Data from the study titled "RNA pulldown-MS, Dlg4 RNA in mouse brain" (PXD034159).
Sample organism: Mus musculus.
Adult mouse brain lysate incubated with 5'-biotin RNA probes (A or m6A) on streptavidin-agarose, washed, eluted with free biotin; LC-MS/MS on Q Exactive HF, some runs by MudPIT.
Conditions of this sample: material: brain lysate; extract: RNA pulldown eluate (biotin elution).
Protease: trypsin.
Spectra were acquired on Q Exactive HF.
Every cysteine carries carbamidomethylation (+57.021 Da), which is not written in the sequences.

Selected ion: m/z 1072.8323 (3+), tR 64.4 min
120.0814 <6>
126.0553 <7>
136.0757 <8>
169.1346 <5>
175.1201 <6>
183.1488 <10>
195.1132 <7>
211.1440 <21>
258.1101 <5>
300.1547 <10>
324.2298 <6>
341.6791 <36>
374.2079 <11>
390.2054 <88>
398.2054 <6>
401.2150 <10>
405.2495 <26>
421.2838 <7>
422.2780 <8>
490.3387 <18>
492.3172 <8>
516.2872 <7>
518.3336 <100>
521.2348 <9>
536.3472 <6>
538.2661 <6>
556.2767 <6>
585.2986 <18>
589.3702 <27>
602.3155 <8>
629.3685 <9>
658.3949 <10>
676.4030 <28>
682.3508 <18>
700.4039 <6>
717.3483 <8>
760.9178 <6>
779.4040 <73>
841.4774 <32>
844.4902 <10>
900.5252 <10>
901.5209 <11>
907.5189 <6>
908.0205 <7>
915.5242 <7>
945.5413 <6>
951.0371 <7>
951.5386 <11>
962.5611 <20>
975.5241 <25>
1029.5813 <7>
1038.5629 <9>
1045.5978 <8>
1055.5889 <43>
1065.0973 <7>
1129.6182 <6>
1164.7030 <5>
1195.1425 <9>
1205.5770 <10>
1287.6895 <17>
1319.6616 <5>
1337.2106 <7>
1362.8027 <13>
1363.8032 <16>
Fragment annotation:
390.2054 y7^2
779.4040 y7
341.6791 y6^2
975.5241 y9
585.2986 y5
682.3508 y6
374.2079 PLY internal
401.2150 y3
1205.5770 y11
136.0757 Imm-Y
717.3483 PLYLDD internal
602.3155 PLYLD internal
324.2298 LPL internal
175.1201 y1
120.0814 Imm-F
258.1101 b2
Possible peptides:
- EQQEDSSATSFSDLPLYLDDPVPPPSPER, 90%
Mods: none; Monoisotopic mass: 3215.4782 Da; Protein: IQ motif and SEC7 domain-containing protein 2 (Iqsec2, Q5DU25); Position in protein: 493-521; Protein's organism: Mus musculus; Observed mass: 3215.475 Da; Residues the ladder does not order: E1-Q2, Q3-L18, P21-V22, P25-S26, P27-E28